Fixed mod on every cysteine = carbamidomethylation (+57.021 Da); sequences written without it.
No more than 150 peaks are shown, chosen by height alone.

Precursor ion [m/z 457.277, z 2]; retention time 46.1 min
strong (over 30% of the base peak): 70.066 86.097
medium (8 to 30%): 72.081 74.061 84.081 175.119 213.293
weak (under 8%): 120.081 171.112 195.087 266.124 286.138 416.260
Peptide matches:
  IGDVLVAAR (0.98)
Molecular formula: C40H72N12O12
Intensity explained: 57%
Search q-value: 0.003
From protein: Alkaline phosphatase family protein (MTE01_15460, A0A4Y3QKK6)
Location: 326-334
Neutral mass: 912.539 Da
Peak annotations: 72.081 V immonium, 86.097 L/I immonium, 171.112 b2, 175.119 y1, 286.138 b3, 416.260 y4

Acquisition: Taxonomy: Microbacterium sp. LEw-1055. Experimental condition: strain: Viu22. Proteolysis: trypsin. MS/MS acquired on Q Exactive HF.